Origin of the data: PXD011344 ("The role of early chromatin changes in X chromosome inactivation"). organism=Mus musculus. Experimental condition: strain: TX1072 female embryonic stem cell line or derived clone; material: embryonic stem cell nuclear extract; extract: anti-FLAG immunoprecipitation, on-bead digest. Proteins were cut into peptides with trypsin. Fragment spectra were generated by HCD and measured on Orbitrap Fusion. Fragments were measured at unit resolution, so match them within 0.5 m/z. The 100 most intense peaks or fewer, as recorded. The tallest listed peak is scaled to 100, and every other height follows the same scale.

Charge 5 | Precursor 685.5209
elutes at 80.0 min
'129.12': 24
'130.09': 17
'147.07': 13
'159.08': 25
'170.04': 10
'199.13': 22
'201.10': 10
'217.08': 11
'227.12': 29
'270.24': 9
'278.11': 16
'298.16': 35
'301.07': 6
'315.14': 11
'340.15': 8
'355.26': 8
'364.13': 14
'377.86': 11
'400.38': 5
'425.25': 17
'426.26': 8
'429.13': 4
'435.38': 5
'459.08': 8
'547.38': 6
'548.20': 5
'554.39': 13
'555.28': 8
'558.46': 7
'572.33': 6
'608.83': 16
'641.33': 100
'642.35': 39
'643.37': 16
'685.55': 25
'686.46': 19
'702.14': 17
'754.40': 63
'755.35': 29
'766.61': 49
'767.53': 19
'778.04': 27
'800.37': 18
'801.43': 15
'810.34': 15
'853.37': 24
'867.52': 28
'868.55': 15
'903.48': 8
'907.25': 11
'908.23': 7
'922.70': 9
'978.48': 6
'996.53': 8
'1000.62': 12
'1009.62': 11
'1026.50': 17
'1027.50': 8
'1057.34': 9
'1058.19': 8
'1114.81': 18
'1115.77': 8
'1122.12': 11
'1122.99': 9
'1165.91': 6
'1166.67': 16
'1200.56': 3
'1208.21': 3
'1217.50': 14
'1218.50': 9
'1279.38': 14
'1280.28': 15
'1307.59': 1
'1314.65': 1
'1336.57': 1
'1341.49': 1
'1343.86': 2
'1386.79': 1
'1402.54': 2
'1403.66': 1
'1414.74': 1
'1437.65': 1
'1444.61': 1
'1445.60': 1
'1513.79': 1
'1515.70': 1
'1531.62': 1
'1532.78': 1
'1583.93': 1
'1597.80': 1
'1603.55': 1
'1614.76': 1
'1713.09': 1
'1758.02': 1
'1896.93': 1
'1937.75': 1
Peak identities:
y1	147.07
y2	278.11
y3	425.25
y4	554.39
y5	641.33
y6	754.40
y6^2	377.86
y7	867.52
y8	996.53
y9^2	547.38
b2	315.14
b9^2	558.46
b10^2	608.83
b11^2	702.14
b12^2	766.61
b16^2	1000.62
b17^2	1057.34
b18^2	1114.81
b19^2	1165.91
b19^3	778.04
b20^3	810.34
b21^2	1279.38
b21^3	853.37
y1-H2O	129.12
y8-H2O	978.48
b2-NH3	298.16
b3-NH3	355.26
imm W	159.08
y5 M+1	642.35
y6 M+1	755.35
y7 M+1	868.55
Leading candidate: WKGFSEEHNTWEPEKNLDCPELISEFMK
Confidence: 99%
Molecular formula: C154H223N37O48S2
Theoretical neutral mass: 3422.5588 Da
Mass error: +2.7 ppm
Matched intensity: 59%
Backbone bonds with an ion: 17 of 27
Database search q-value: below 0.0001
Observed mass: 3422.568 Da
Order not shown by the fragments: W1-K2, G3-N9, P13-N16